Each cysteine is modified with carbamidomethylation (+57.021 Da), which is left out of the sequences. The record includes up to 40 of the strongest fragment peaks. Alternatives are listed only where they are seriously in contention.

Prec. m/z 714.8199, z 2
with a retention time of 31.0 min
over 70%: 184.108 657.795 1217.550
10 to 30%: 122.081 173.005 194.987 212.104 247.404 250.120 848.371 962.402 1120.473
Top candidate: NPPGTNSDSPDTAR
Confidence: probable
Calculated monoisotopic mass: 1427.6277 Da; Mass error: -1.7 ppm; Matched intensity: 77%; Bond coverage: 5 of 13; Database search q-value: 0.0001; Protein: UDP-N-acetylglucosamine diphosphorylase (THAPSDRAFT_36631, B8LBN3); Measured neutral mass: 1427.625 Da; Residues whose order the peaks leave open: G4-T5, S7-R14
Ion assignments:
- y8, 848.37
- y9, 962.40
- y11, 1120.47
- y12, 1217.55
- y13^2+, 657.80
- b2, 212.10
- a2, 184.11

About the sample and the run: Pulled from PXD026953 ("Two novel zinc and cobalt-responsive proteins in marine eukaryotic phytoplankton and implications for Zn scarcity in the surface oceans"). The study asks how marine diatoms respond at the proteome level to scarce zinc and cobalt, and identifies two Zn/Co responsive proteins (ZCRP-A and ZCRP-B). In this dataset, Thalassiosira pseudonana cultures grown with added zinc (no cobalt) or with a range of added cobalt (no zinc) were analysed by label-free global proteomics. Experimental condition: organism: Thalassiosira pseudonana; strain: CCMP1335; material: whole cells; treatment: zinc added (no cobalt); time: log phase; medium: EDTA-buffered trace metal seawater medium. Cleaved with trypsin. Mass spectrometer used: Q Exactive.